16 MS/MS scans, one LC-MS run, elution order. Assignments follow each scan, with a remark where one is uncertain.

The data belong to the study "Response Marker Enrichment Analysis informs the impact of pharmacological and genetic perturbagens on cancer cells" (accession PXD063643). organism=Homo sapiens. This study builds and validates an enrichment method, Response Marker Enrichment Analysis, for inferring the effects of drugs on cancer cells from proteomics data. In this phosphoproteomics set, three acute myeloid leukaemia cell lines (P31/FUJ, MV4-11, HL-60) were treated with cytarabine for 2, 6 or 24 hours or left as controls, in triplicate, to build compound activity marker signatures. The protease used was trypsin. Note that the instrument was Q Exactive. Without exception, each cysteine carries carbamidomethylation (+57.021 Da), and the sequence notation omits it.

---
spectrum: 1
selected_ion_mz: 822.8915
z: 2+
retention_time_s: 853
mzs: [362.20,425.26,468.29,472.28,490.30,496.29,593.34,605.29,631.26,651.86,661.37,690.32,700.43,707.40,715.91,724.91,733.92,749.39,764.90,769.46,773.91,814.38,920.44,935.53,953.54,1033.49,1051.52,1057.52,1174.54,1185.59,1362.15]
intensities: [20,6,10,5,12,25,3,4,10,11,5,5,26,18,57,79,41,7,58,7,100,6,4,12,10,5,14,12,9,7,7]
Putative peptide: KINS(+79.97)APSS(+79.97)PIKTNK - highly likely, 85%; or KINS(+79.97)APS(+79.97)SPIKTNK - less likely, 15%
Same sequence; the site is what is uncertain.
Mods: phosphorylation on S4 and phosphorylation on S8 | Formula: C64H115N19O27P2 | Species: Homo sapiens
What each peak is (best match):
m/z 773.91: prec-H3PO4²⁺
m/z 700.43: y6
m/z 496.29: b5-H3PO4
m/z 362.20: y3
m/z 1051.52: y9
m/z 1057.52: b10-H3PO4
m/z 490.30: y4
m/z 953.54: y9-H3PO4
m/z 769.46: y7-H3PO4
m/z 1185.59: b11-H3PO4
m/z 425.26: b4-H3PO4
m/z 814.38: prec-NH3²⁺
m/z 472.28: y4-H2O
m/z 690.32: int PSS(+79.97)PIK
m/z 593.34: b6-H3PO4

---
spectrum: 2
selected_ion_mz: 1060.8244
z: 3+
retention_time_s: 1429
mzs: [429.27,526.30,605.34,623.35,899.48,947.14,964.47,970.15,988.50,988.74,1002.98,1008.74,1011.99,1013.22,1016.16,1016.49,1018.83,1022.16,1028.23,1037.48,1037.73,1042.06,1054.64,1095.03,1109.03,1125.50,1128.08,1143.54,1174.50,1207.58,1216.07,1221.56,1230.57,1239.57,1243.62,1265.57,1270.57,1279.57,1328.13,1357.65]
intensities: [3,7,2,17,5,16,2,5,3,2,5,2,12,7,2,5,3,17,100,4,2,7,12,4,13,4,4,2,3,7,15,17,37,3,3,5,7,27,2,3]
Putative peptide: SSS(+79.97)PAGETEGDREPQARPGEGTAPLPPPGQK - less likely, 35%; or S(+79.97)SSPAGETEGDREPQARPGEGTAPLPPPGQK - less likely, 10%; or SS(+79.97)SPAGETEGDREPQARPGEGTAPLPPPGQK - less likely, 10%
Same sequence; the site is what is uncertain.
What each peak is (best match):
m/z 1230.57: b25-H3PO4²⁺
m/z 1279.57: b25²⁺
m/z 623.35: y6
m/z 947.14: y28³⁺
m/z 526.30: y5
m/z 1042.06: y20²⁺
m/z 1270.57: b25-H2O²⁺
m/z 899.48: y18²⁺
m/z 1128.08: y22²⁺
m/z 1125.50: b23-H3PO4²⁺
m/z 1174.50: b23²⁺

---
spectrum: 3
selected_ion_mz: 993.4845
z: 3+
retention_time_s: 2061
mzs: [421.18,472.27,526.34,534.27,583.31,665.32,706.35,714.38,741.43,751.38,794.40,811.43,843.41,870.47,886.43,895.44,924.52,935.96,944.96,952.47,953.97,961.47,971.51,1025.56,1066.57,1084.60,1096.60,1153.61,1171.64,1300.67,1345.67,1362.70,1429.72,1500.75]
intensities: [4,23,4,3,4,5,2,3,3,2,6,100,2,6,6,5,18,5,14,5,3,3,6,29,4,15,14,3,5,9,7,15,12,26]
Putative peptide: LKGQVSQETLSEEAS(+79.97)SQATLPNQPVEK - more likely than not, 75%; or LKGQVSQETLSEEASS(+79.97)QATLPNQPVEK - less likely, 20%
Same sequence; the site is what is uncertain.
Species: Homo sapiens
What each peak is (best match):
m/z 811.43: y7
m/z 1025.56: y9
m/z 1500.75: b14
m/z 472.27: y4
m/z 924.52: y8
m/z 1084.60: b10
m/z 1096.60: y10
m/z 1429.72: b13
m/z 1300.67: b12
m/z 794.40: y7-NH3
m/z 971.51: b9
m/z 870.47: b8
m/z 1171.64: b11
m/z 665.32: int PNQPVE
m/z 583.31: y5-NH3
m/z 526.34: b5
m/z 1066.57: b10-H2O
m/z 714.38: y6
m/z 1153.61: b11-H2O
m/z 741.43: b7
m/z 706.35: b13-H2O²⁺

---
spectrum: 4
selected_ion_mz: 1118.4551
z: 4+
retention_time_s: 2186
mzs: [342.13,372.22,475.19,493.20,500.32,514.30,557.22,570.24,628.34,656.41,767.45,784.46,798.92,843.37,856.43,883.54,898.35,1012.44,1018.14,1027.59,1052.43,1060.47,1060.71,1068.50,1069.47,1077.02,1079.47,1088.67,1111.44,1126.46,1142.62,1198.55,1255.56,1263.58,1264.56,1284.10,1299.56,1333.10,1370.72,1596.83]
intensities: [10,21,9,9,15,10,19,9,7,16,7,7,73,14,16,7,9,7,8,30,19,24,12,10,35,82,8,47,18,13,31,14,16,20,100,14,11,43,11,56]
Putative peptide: EPGS(+79.97)GTESDTS(+79.97)PDFHNQENEPSQEDPEDLDGSVQGVKPQK - less likely, 25%; or EPGSGTES(+79.97)DTS(+79.97)PDFHNQENEPSQEDPEDLDGSVQGVKPQK - less likely, 20%; or EPGSGT(+79.97)ESDTS(+79.97)PDFHNQENEPSQEDPEDLDGSVQGVKPQK - less likely, 15%; or EPGSGTESDT(+79.97)S(+79.97)PDFHNQENEPSQEDPEDLDGSVQGVKPQK - less likely, 10%
Same sequence; the site is what is uncertain.
What each peak is (best match):
m/z 1077.02: y20²⁺
m/z 798.92: y15²⁺
m/z 1596.83: y15
m/z 1142.62: y11
m/z 1027.59: y10
m/z 372.22: y3
m/z 557.22: int PSQED
m/z 656.41: y6
m/z 856.43: y16²⁺
m/z 500.32: y4
m/z 1198.55: y22²⁺
m/z 1370.72: y13
m/z 1068.50: y20-NH3²⁺
m/z 514.30: y10²⁺
m/z 570.24: int PEDLD
m/z 784.46: y7
m/z 767.45: y7-NH3
m/z 883.54: y8
m/z 628.34: y12²⁺

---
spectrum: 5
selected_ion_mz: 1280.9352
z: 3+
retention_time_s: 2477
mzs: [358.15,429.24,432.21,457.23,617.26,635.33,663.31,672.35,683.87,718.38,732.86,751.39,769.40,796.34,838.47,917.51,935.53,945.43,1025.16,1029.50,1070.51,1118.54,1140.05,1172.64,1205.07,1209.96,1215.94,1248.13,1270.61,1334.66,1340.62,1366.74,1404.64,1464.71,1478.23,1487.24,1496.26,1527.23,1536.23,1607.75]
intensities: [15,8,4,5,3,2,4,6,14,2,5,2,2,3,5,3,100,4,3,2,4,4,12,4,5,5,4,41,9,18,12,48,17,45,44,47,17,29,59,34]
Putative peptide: LEDVSKPPAYAYPATPSSHPTS(+79.97)PPPAS(+79.97)PPPTPGITR - about even, 40%; or LEDVSKPPAYAYPATPSS(+79.97)HPTSPPPAS(+79.97)PPPTPGITR - less likely, 20%; or LEDVSKPPAYAYPATPS(+79.97)SHPTSPPPAS(+79.97)PPPTPGITR - less likely, 15%; or LEDVSKPPAYAYPAT(+79.97)PSSHPTSPPPAS(+79.97)PPPTPGITR - less likely, 5%
Same sequence; the site is what is uncertain.
Species: Homo sapiens
What each peak is (best match):
m/z 935.53: y9
m/z 1536.23: y30-H3PO4²⁺
m/z 1366.74: y14-H3PO4
m/z 1464.71: y14
m/z 1334.66: b12
m/z 1404.64: b27-H3PO4²⁺
m/z 358.15: b3
m/z 683.87: y14-H3PO4²⁺
m/z 1140.05: b22-H3PO4²⁺
m/z 1270.61: y12
m/z 429.24: y4-NH3
m/z 672.35: b6
m/z 732.86: y14²⁺
m/z 1205.07: y24-H3PO4²⁺
m/z 457.23: b4
m/z 838.47: y8
m/z 1070.51: y21-H3PO4²⁺
m/z 663.31: int PPAYAY
m/z 1172.64: y12-H3PO4
m/z 917.51: y9-H2O
m/z 769.40: b7
m/z 751.39: b7-H2O

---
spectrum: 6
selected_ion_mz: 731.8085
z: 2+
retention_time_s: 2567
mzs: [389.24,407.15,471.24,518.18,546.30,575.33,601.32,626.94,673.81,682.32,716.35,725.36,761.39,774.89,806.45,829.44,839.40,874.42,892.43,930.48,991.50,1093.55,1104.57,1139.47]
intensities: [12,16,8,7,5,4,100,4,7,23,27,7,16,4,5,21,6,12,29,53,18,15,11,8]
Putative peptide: S(+79.97)DSYTLDPDTLR - more likely than not, 70%; or SDS(+79.97)YTLDPDTLR - less likely, 20%
Same sequence; the site is what is uncertain.
Species: Homo sapiens
What each peak is (best match):
m/z 601.32: y5
m/z 930.48: y8
m/z 716.35: y6
m/z 829.44: y7
m/z 1093.55: y9

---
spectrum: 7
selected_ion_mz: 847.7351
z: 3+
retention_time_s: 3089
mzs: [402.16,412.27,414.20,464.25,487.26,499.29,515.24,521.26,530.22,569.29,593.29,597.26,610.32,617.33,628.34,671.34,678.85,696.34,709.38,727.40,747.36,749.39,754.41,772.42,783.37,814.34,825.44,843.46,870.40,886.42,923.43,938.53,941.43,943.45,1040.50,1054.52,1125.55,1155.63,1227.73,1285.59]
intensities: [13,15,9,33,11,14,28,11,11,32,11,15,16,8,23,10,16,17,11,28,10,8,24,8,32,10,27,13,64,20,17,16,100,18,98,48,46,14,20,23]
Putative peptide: TDQGILVTNQDACALASSVSS(+79.97)PVK - more likely than not, 80%; or TDQGILVTNQDACALASSVS(+79.97)SPVK - less likely, 15%
Same sequence; the site is what is uncertain.
Species: Homo sapiens
What each peak is (best match):
m/z 941.43: y9
m/z 870.40: y8
m/z 1054.52: y10
m/z 1125.55: y11
m/z 783.37: y7
m/z 727.40: b7
m/z 515.24: b5
m/z 1285.59: y12
m/z 628.34: b6
m/z 923.43: y9-H2O
m/z 696.34: y6
m/z 610.32: b6-H2O
m/z 597.26: y5
m/z 499.29: y5-H3PO4
m/z 843.46: y9-H3PO4
m/z 402.16: b4
m/z 709.38: b7-H2O
m/z 414.20: int DQGI
m/z 772.42: y8-H3PO4

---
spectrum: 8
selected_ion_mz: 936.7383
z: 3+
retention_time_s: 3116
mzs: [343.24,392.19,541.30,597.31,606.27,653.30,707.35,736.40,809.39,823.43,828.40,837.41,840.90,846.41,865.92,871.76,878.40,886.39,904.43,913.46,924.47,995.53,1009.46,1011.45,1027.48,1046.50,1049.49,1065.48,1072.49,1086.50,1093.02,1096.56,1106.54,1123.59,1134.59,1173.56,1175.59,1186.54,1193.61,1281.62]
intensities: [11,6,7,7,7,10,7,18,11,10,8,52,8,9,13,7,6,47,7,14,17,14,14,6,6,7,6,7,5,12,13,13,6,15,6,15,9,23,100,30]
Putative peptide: (+42.01)-MDPPS(+79.97)PSRTS(+79.97)QTQPTATSPLTSYR - less likely, 20%; or (+42.01)-MDPPS(+79.97)PS(+79.97)RTSQTQPTATSPLTSYR - less likely, 15%; or (+42.01)-MDPPSPSRTS(+79.97)QT(+79.97)QPTATSPLTSYR - less likely, 15%; or (+42.01)-MDPPS(+79.97)PSRTSQT(+79.97)QPTATSPLTSYR - less likely, 15%
Same sequence; the site is what is uncertain.
What each peak is (best match):
m/z 1193.61: y11
m/z 736.40: y6
m/z 924.47: y8
m/z 995.53: y9
m/z 1096.56: y10
m/z 823.43: y7
m/z 1175.59: y11-H2O
m/z 597.31: y11²⁺

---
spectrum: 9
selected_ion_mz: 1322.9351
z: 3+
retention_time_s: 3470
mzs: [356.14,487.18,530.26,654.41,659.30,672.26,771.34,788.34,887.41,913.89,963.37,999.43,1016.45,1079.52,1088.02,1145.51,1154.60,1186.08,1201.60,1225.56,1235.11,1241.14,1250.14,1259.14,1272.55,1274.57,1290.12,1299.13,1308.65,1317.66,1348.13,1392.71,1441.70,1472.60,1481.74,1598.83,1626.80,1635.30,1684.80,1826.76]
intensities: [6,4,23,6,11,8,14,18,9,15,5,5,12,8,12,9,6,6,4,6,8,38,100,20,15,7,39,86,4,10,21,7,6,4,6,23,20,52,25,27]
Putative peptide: MELGAPEEMGQVPPLDS(+79.97)RPSS(+79.97)PALYFTHDASLVHK - less likely, 30%; or MELGAPEEMGQVPPLDSRPS(+79.97)S(+79.97)PALYFTHDASLVHK - less likely, 25%; or MELGAPEEMGQVPPLDS(+79.97)RPS(+79.97)SPALYFTHDASLVHK - less likely, 5%
Same sequence; the site is what is uncertain.
What each peak is (best match):
m/z 1299.13: y23-H3PO4²⁺
m/z 1598.83: y14
m/z 1348.13: y23²⁺
m/z 1272.55: b12
m/z 1088.02: y19-H3PO4²⁺
m/z 1317.66: y11
m/z 672.26: int PEEMGQ
m/z 1154.60: y10
m/z 356.14: int PEE

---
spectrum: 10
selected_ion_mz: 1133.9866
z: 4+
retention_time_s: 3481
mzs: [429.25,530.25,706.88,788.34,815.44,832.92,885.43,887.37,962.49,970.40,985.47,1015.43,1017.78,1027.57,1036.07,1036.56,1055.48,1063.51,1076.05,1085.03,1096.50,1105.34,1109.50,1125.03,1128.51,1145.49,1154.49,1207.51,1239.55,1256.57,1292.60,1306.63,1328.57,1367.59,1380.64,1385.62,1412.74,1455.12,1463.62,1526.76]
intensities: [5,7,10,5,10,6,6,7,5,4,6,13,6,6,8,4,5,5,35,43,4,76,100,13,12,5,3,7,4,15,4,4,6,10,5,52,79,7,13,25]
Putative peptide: ENSRPMGDQIQEPES(+79.97)EHGS(+79.97)EPDFLHNPQMQISWLGQPK - highly likely, 90%
Mods: phosphorylation on S15 and phosphorylation on S19 | Formula: C187H284N54O70P2S2 | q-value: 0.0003 | Species: Homo sapiens
What each peak is:
m/z 1109.50: prec-H3PO4⁴⁺
m/z 1412.74: y12
m/z 1385.62: b12
m/z 1526.76: y13
m/z 1256.57: b11
m/z 1015.43: b9
m/z 1128.51: b10
m/z 815.44: y7
m/z 1367.59: b12-H2O
m/z 706.88: y12²⁺
m/z 1455.12: b25-H3PO4²⁺
m/z 887.37: b8
m/z 429.25: y4
m/z 962.49: y16²⁺
m/z 1239.55: b11-NH3

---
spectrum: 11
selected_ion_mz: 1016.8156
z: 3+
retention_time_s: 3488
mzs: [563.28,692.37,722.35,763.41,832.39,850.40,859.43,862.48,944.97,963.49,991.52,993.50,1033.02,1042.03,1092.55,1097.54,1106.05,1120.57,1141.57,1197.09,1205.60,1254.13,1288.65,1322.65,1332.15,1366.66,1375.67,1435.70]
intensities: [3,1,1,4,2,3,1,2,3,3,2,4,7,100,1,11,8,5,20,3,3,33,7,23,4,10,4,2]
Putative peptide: SLSSS(+79.97)PQAQPPRPAELSDEEVAELFQR - highly likely, 90%; or SLSS(+79.97)SPQAQPPRPAELSDEEVAELFQR - less likely, 5%
Same sequence; the site is what is uncertain.
Mods: phosphorylation on S5 | Formula: C127H203N36O49P | Species: Homo sapiens
What each peak is (best match):
m/z 1042.03: y18²⁺
m/z 1254.13: y22²⁺
m/z 1141.57: y20²⁺
m/z 1097.54: y19-NH3²⁺
m/z 1106.05: y19²⁺
m/z 1033.02: y18-H2O²⁺
m/z 1288.65: y23-H3PO4²⁺
m/z 1120.57: y9
m/z 993.50: y17²⁺
m/z 1332.15: y24-H3PO4²⁺
m/z 1375.67: y25-H3PO4²⁺
m/z 763.41: y6
m/z 1205.60: y21²⁺
m/z 944.97: y16²⁺
m/z 1197.09: y21-NH3²⁺
m/z 1435.70: y12
m/z 862.48: y7
m/z 991.52: y8
m/z 692.37: y5

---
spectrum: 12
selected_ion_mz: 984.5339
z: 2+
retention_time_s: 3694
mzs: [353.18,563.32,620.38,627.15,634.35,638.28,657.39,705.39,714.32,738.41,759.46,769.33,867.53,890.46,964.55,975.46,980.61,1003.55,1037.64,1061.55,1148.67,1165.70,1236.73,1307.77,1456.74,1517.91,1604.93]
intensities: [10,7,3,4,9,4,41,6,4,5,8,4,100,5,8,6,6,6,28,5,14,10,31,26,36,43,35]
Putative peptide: S(+79.97)PVSPLAAQGIPLPAQLTK - highly likely, 95%; or SPVS(+79.97)PLAAQGIPLPAQLTK - less likely, 5%
Same sequence; the site is what is uncertain.
Mods: phosphorylation on S1 | Formula: C86H147N22O28P | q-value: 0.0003 | Species: Homo sapiens
What each peak is (best match):
m/z 867.53: y8
m/z 1517.91: y15
m/z 657.39: y6
m/z 1604.93: y16
m/z 1236.73: y12
m/z 1037.64: y10
m/z 1307.77: y13
m/z 1148.67: y11-NH3
m/z 1165.70: y11
m/z 353.18: b4-H3PO4
m/z 634.35: b7-H3PO4
m/z 759.46: y15²⁺
m/z 563.32: b6-H3PO4
m/z 1003.55: b11-H3PO4
m/z 980.61: y9
m/z 705.39: b8-H3PO4
m/z 890.46: b10-H3PO4
m/z 714.32: b7-H2O
m/z 620.38: int PLPAQL

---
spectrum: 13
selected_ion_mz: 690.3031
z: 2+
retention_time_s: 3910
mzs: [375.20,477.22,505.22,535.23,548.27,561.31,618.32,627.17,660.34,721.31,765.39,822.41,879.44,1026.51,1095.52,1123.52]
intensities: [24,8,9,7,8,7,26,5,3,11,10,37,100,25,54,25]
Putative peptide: SVS(+79.97)FGGFGWIDK - highly likely, 95%
Mods: phosphorylation on S3 | Formula: C62H87N14O20P | Species: Homo sapiens
What each peak is:
m/z 879.44: y8
m/z 1095.52: y10-H3PO4
m/z 822.41: y7
m/z 618.32: y5
m/z 1026.51: y9
m/z 765.39: y6
m/z 548.27: y10-H3PO4²⁺
m/z 561.31: y4

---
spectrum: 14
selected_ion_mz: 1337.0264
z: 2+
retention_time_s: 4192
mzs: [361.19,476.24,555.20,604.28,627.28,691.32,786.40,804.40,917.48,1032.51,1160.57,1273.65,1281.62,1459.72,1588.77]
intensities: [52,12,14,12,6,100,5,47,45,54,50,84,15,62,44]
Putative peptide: EEENADS(+79.97)DDEGELQDLLSQDWR - highly likely, 90%
Mods: phosphorylation on S7 | Formula: C105H158N29O51P | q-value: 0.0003 | Species: Homo sapiens
What each peak is:
m/z 691.32: y5
m/z 1273.65: y10
m/z 1459.72: y12
m/z 1032.51: y8
m/z 361.19: y2
m/z 1160.57: y9
m/z 804.40: y6
m/z 917.48: y7
m/z 1588.77: y13
m/z 555.20: b5-H2O
m/z 604.28: y4

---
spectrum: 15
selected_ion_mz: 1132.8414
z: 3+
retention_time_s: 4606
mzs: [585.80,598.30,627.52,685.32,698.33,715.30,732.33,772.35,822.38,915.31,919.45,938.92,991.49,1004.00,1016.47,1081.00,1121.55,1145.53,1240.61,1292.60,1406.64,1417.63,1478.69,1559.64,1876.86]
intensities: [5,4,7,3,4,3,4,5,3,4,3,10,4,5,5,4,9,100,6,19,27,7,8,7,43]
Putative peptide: SVTQATQTS(+79.97)PGVPWPSQSANFPEFSFDFTR - less likely, 35%; or S(+79.97)VTQATQTSPGVPWPSQSANFPEFSFDFTR - less likely, 10%; or SVTQATQT(+79.97)SPGVPWPSQSANFPEFSFDFTR - less likely, 5%
Same sequence; the site is what is uncertain.
What each peak is (best match):
m/z 1145.53: y9
m/z 1876.86: y16
m/z 1406.64: y11
m/z 1292.60: y10
m/z 938.92: y16²⁺
m/z 772.35: y6
m/z 698.33: b7-H2O
m/z 919.45: y7
m/z 685.32: y5

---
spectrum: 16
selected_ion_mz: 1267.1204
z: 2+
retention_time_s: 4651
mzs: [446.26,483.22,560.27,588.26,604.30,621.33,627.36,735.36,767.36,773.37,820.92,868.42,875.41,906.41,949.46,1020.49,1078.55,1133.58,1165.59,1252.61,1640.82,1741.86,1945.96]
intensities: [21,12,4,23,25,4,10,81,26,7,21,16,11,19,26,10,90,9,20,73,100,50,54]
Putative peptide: IPS(+79.97)PIGFTPGPQQLLGDPFQGMR - highly likely, 90%
Mods: phosphorylation on S3 | Formula: C112H174N29O34PS | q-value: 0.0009 | Species: Homo sapiens
What each peak is:
m/z 1640.82: y15
m/z 1078.55: y20²⁺
m/z 735.36: y6
m/z 1945.96: y18
m/z 1741.86: y16
m/z 820.92: y15²⁺
m/z 875.41: b8-H2O
m/z 1020.49: y9
m/z 1133.58: y10